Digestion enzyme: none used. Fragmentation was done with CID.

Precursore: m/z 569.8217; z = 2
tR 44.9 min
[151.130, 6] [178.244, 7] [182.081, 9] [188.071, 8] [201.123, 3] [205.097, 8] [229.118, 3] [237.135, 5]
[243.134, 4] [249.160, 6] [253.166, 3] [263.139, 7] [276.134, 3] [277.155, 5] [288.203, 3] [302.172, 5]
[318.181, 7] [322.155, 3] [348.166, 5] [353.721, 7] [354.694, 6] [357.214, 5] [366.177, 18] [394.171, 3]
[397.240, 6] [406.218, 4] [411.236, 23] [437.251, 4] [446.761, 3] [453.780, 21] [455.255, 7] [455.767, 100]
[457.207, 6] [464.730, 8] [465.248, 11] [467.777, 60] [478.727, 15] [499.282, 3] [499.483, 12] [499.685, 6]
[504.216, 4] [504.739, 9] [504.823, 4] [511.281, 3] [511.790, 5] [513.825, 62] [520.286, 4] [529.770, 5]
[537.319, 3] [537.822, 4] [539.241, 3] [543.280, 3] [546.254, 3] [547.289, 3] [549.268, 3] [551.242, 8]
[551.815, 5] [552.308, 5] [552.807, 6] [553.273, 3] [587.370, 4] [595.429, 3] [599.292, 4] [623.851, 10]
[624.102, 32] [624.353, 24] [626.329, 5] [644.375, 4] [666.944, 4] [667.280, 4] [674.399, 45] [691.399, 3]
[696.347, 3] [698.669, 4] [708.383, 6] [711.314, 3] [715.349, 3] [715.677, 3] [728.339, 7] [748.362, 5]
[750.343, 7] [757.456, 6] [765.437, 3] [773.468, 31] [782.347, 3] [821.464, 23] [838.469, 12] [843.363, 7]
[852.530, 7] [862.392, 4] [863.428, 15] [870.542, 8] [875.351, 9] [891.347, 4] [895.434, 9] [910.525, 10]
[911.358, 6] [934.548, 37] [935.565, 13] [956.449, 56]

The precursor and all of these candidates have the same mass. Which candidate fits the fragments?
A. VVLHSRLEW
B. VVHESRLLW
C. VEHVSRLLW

Result: C, VEHVSRLLW. Ion types: b and y; matched: 5 for A, 12 for B and 17 for C.

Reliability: 99%
Fragment annotation:
201.123  a2
205.097  y1
229.118  b2
237.135  int. HV
318.181  y2
348.166  b3-18
354.694  b6^2+
366.177  b3
411.236  b7^2+
437.251  a4
446.761  y7-18^2+
455.767  y7^2+
465.248  b4
467.777  b8^2+
511.281  y8-18^2+
520.286  y8^2+
587.370  y4
674.399  y5
708.383  b6
773.468  y6
821.464  b7
910.525  y7
934.548  b8
Likely interfering peptide: FQSHVEDLY (2+), giving y1 182.081, b2 276.134, b5 599.292, b6 728.339, b7 843.363, y7 862.392, b8 956.449